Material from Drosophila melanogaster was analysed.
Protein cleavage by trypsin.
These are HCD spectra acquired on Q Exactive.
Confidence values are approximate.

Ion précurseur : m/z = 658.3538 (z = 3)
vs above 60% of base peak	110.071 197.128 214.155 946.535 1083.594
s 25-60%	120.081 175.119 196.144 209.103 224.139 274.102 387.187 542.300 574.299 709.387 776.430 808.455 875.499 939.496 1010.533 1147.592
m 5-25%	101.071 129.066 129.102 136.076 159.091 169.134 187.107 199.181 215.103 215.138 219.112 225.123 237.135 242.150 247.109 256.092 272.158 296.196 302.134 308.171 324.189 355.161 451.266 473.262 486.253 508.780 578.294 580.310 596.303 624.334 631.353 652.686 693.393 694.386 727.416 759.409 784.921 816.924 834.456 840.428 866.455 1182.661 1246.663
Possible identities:
* QLVDSALVHAVM[Oxidation]LEYLR - 99%
Mods: oxidation on M12
Formula: C88H145N23O26S
Theoretical neutral mass: 1972.0452 Da
Precursor error: -2.8 ppm
Matched intensity: 78%
Bonds covered: 12 of 16
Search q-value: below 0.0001
Protein: Protein penguin (peng, O61345)
Location: 321-337
Species: Drosophila melanogaster
Neutral mass: 1972.040 Da
Residues whose order the peaks leave open: Q1-L2, S5-L7, Y15-L16
Peak identities: 175.119 y1 +R | 451.266 y3 +YL | 580.310 y4 +E | 693.393 y5 +L | 840.428 y6 +M[Oxidation] | 939.496 y7 +V | 1010.533 y8 +A | 1147.592 y9 +H | 574.299 y9++ | 1246.663 y10 +V | 759.409 y13++ +SAL | 816.924 y14++ +D | 866.455 y15++ +V | 242.150 b2 +QL | 776.430 y6-CH4SO | 875.499 y7-CH4SO | 946.535 y8-CH4SO | 1083.594 y9-CH4SO | 542.300 y9-CH4SO++ | 1182.661 y10-CH4SO | 727.416 y13-CH4SO++ | 784.921 y14-CH4SO++ | 834.456 y15-CH4SO++ | 224.139 b2-H2O | 225.123 b2-NH3 | 324.189 b3-NH3 | 596.303 b6-H2O | 709.387 b7-H2O | 808.455 b8-H2O | 473.262 b9-H2O++ | 508.780 b10-H2O++ | 101.071 a1 | 214.155 a2 | 652.686 parent-NH3+++ | 187.107 int. VD-CO | 209.103 int. HA | 215.103 int. VD | 237.135 int. VH | 247.109 int. VM[Oxidation] | 256.092 int. DSA-H2O | 272.158 int. SAL | 274.102 int. DSA | 302.134 int. VDS | 308.171 int. VHA | 387.187 int. DSAL | 110.071 imm H | 136.076 imm Y